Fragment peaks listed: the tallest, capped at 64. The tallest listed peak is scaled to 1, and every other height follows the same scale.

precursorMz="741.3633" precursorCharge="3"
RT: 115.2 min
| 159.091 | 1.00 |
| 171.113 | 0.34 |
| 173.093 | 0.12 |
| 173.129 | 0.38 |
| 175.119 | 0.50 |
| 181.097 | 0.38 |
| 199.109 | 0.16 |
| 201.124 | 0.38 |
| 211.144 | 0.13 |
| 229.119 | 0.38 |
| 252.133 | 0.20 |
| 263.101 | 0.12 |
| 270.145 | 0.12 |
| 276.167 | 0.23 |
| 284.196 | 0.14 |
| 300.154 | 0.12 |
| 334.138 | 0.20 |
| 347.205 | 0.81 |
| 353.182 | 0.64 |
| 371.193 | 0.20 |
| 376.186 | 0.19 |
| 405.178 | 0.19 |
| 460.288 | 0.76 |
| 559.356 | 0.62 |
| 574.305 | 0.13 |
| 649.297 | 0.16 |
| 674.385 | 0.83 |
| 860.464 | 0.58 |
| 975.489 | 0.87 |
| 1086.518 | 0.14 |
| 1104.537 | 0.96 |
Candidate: AAFDLMPTATVEDWDVIATR
Conf.: very strong, 99%
PTMs: none
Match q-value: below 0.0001
Marked peaks:
175.119 → y1
276.167 → y2
347.205 → y3
460.288 → y4
559.356 → y5
674.385 → y6
860.464 → y7
975.489 → y8
1104.537 → y9
405.178 → b4
649.297 → b6
1086.518 → y9-18
171.113 → internal PT-28
173.093 → internal TA
173.129 → internal TV-28
181.097 → internal PT-18
199.109 → internal PT
201.124 → internal TV
229.119 → internal DL
252.133 → internal PTA-18
263.101 → internal FD
270.145 → internal PTA
284.196 → internal VIA
334.138 → internal AFD
371.193 → internal PTAT
376.186 → internal FDL
159.091 → immonium W

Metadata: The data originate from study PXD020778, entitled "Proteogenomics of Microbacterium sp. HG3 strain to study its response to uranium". The sample was taken from Microbacterium sp. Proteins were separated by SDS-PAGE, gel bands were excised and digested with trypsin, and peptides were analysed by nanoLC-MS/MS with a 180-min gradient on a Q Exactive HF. Experimental condition: strain: HG3. Cleavage enzyme: trypsin. The instrument used was Q Exactive HF.